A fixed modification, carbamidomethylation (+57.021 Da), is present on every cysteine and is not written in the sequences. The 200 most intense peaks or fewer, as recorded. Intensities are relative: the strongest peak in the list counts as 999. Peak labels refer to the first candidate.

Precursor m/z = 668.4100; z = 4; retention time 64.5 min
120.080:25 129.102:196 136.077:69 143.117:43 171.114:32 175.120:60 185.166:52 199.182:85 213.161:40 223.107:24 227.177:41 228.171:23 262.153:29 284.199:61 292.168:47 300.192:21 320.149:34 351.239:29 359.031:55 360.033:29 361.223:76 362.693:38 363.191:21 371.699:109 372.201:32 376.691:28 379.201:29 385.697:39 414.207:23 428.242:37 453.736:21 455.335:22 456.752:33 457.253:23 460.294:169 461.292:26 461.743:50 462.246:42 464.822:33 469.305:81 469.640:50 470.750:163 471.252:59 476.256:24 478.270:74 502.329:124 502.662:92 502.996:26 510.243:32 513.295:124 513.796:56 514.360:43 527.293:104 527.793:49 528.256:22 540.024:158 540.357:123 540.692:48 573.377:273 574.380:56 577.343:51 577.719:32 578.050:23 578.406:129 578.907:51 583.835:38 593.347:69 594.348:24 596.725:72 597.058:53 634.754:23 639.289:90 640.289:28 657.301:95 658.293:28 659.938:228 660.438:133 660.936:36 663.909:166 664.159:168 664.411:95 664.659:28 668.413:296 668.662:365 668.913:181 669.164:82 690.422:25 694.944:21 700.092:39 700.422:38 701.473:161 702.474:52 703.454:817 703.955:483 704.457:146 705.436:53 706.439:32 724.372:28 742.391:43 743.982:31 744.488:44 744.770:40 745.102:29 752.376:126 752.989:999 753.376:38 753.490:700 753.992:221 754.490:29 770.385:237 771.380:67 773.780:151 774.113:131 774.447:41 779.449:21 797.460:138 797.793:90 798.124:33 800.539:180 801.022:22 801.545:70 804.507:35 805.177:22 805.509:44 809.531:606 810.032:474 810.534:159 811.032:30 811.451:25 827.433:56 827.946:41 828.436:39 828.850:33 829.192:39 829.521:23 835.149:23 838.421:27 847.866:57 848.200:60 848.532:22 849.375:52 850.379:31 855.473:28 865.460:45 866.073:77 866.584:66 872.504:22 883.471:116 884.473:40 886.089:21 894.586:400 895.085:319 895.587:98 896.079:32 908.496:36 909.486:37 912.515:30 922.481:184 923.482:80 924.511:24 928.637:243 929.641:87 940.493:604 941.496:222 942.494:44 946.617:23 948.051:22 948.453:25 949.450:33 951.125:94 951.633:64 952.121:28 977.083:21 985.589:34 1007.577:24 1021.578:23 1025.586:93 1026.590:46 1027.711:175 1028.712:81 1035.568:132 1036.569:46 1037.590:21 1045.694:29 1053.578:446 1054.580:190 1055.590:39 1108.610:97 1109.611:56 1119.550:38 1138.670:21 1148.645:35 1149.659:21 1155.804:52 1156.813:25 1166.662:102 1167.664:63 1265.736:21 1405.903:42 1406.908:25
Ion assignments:
m/z 136.077: Imm-Y
m/z 171.114: int(LG)
m/z 175.120: y1
m/z 185.166: int(IV-CO)
m/z 199.182: int(IL-CO)
m/z 213.161: int(IV)
m/z 227.177: int(IL)
m/z 228.171: int(KV)
m/z 262.153: y2
m/z 284.199: int(ILG)
m/z 292.168: int(YK)
m/z 320.149: b6-H2O++
m/z 351.239: y6++
m/z 361.223: y3
m/z 376.691: b7-H2O++
m/z 379.201: int(SYK)
m/z 385.697: b7++
m/z 455.335: int(KVKV)
m/z 460.294: y4
m/z 461.743: b9-H2O++
m/z 462.246: b9-H2O++ M+1
m/z 464.822: y8++
m/z 469.305: y12+++
m/z 469.640: y12+++ M+1
m/z 470.750: b9++
m/z 471.252: b9++ M+1
m/z 478.270: int(VSYK)
m/z 502.329: y13+++
m/z 502.662: y13+++ M+1
m/z 502.996: y13+++ M+2
m/z 510.243: b5-H2O
m/z 514.360: y9++
m/z 527.293: b10++
m/z 527.793: b10++ M+1
m/z 528.256: b5
m/z 540.024: y14+++
m/z 540.357: y14+++ M+1
m/z 540.692: y14+++ M+2
m/z 573.377: y5
m/z 574.380: y5 M+1
m/z 577.719: y15+++
m/z 578.050: y15+++ M+1
m/z 578.406: y10++
m/z 578.907: y10++ M+1
m/z 583.835: b11++
m/z 596.725: y16+++
m/z 597.058: y16+++ M+1
m/z 639.289: b6-H2O
m/z 640.289: b6-H2O M+1
m/z 657.301: b6
m/z 659.938: y11++
m/z 660.438: y11++ M+1
m/z 660.936: y11++ M+2
m/z 663.909: parent-H2O++++
m/z 664.159: parent-NH3++++
m/z 664.411: parent-NH3++++ M+1
m/z 664.659: parent-NH3++++ M+2
m/z 668.413: parent++++
m/z 668.662: parent++++ M+1
m/z 668.913: parent++++ M+2
m/z 669.164: parent++++ M+3
m/z 694.944: y12-NH3++
m/z 700.092: b19+++
m/z 700.422: b19+++ M+1
m/z 701.473: y6
m/z 702.474: y6 M+1
m/z 703.454: y12++
m/z 703.955: y12++ M+1
m/z 704.457: y12++ M+2
m/z 742.391: a7
m/z 743.982: y13-H2O++
m/z 744.488: y13-H2O++ M+1
m/z 752.376: b7-H2O
m/z 752.989: y13++
m/z 753.376: b7-H2O M+1
m/z 753.490: y13++ M+1
m/z 753.992: y13++ M+2
m/z 754.490: y13++ M+3
m/z 770.385: b7
m/z 800.539: y7
m/z 801.022: y14-NH3++
m/z 801.545: y7 M+1
m/z 805.177: y21+++
m/z 805.509: y21+++ M+1
m/z 809.531: y14++
m/z 810.032: y14++ M+1
m/z 810.534: y14++ M+2
m/z 811.032: y14++ M+3
m/z 847.866: y23+++
m/z 848.200: y23+++ M+1
m/z 848.532: y23+++ M+2
m/z 855.473: a8
m/z 865.460: b8-H2O
m/z 866.073: y15++
m/z 883.471: b8
m/z 884.473: b8 M+1
m/z 894.586: y16++
m/z 895.085: y16++ M+1
m/z 895.587: y16++ M+2
m/z 922.481: b9-H2O
m/z 923.482: b9-H2O M+1
m/z 928.637: y8
m/z 929.641: y8 M+1
m/z 940.493: b9
m/z 941.496: b9 M+1
m/z 942.494: b9 M+2
m/z 951.125: y17++
m/z 951.633: y17++ M+1
m/z 985.589: b18++
m/z 1025.586: a10
m/z 1026.590: a10 M+1
m/z 1027.711: y9
m/z 1028.712: y9 M+1
m/z 1035.568: b10-H2O
m/z 1036.569: b10-H2O M+1
m/z 1053.578: b10
m/z 1054.580: b10 M+1
m/z 1055.590: b10 M+2
m/z 1138.670: a11
m/z 1148.645: b11-H2O
m/z 1155.804: y10
m/z 1156.813: y10 M+1
m/z 1166.662: b11
m/z 1167.664: b11 M+1
m/z 1265.736: b12
m/z 1405.903: y12
m/z 1406.908: y12 M+1
Best hit: EGANREILGIIVSYKVKVKLVVSR - almost certain, 99%
Mods: none; Chemical formula: C121H212N34O33; Calculated monoisotopic mass: 2669.5956 Da; Bonds covered: 21 of 23; From protein: Beta-arrestin-1 (ARRB1, P49407); Residues whose order the peaks leave open: G2-A3, N4-R5

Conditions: Sample source (organism): Homo sapiens. The proteins had been digested by trypsin. Fragmentation mode: HCD.